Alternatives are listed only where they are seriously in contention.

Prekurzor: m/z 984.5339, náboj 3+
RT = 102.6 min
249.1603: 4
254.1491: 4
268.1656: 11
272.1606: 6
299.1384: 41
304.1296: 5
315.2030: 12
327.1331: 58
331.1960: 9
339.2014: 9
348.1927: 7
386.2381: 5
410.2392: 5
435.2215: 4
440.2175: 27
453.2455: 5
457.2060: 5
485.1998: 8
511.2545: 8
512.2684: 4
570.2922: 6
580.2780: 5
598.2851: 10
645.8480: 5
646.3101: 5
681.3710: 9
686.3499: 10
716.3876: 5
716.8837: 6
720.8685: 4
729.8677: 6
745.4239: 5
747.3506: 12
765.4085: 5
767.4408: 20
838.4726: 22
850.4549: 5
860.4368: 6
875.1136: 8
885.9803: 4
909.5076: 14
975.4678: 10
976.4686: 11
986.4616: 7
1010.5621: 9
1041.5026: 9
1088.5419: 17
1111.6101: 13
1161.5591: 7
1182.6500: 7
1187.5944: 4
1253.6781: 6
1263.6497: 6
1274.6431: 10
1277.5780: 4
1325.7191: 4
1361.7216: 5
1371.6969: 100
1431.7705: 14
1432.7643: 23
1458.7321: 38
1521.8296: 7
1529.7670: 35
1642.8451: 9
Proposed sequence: VKAFLADPSAFAAAAPVAAATTAAPAAAAAPAK
Confidence: fairly high
Close rivals: -
Mods: none; Calculated monoisotopic mass: 2950.5916 Da; Precursor error: -4.0 ppm; Bonds covered: 11 of 32; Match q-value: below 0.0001; Neutral mass: 2950.580 Da; Order taken from the database: V1-D7, P8-A15, P16-A18, P25-A29, P31-K33
Fragment matches: 315.2030 (y3+); 386.2381 (y4+); 716.3876 (b15++); 716.8837 (b15++ isotope); 745.4239 (b7+); 767.4408 (y9+); 838.4726 (y10+); 909.5076 (y11+); 1010.5621 (y12+); 1111.6101 (y13+); 1182.6500 (y14+); 1253.6781 (y15+); 1431.7705 (b15+); 1432.7643 (b15+ isotope)
Likely co-fragmented peptide: YYIASPSVLDITAEDPSK, 2+, precursor 984.99. Ions: 327.1331 (b2+); 331.1960 (y3+); 440.2175 (b3+); 511.2545 (b4+); 598.2851 (b5+); 747.3506 (y7+); 860.4368 (y8+); 975.4678 (y9+); 1088.5419 (y10+); 1274.6431 (y12+); 1371.6969 (y13+); 1458.7321 (y14+); 1529.7670 (y15+); 1642.8451 (y16+)

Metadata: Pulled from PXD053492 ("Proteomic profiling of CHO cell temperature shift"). In terms of species, the sample is from Cricetulus griseus. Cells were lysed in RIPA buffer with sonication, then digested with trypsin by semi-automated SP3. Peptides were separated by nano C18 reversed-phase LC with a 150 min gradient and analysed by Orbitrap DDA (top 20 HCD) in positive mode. Sample details: strain: CHO-K1 (monoclonal antibody producing); material: cells; medium: SFM-II; treatment: 37 °C (no shift). The digesting enzyme was trypsin. Spectra were acquired by HCD fragmentation; the instrument was Orbitrap Eclipse.